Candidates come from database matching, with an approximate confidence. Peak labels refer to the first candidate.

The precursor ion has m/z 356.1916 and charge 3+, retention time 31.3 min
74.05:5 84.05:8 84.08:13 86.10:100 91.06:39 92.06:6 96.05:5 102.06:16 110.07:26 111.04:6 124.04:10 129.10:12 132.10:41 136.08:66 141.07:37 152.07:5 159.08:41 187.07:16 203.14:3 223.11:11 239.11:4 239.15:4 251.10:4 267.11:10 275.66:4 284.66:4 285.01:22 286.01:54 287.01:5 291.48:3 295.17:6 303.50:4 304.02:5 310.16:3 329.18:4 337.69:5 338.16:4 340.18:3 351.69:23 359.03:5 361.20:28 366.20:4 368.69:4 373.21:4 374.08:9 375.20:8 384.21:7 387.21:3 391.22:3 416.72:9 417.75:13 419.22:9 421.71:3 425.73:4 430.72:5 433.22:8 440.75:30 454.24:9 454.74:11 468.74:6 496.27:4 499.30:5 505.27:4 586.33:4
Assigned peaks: [(132.10, "y1+"), (295.17, "y2+"), (391.22, "y6++"), (440.75, "y7++"), (505.27, "y8++"), (187.07, "b2+"), (496.27, "y8-H2O++"), (159.08, "a2+"), (499.30, "int(VRDK)"), (84.05, "immonium E-H2O"), (84.08, "immonium K-NH3"), (86.10, "immonium L/I"), (102.06, "immonium E"), (136.08, "immonium Y")]
Putative peptide: GEVRDKSYL, 0.99
Formula: C46H75N13O16 | Mass error: +7.0 ppm | Explained intensity: 42% | Cleavages seen: 5 of 8 | From protein: Calcipressin-3 (RCAN3, Q9UKA8) | Residues: 128-136 | Organism: Homo sapiens | Neutral mass: 1065.553 Da

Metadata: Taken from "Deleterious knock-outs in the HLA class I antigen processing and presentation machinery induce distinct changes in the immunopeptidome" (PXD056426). Sample organism: Homo sapiens. Recorded for this sample: strain: HAP1; material: cultured cells; extract: HLA class I immunopeptides (W6/32 immunoprecipitation). These peptides were analyzed without prior protease digestion. Mass spectrometer Q Exactive HF, fragmentation HCD.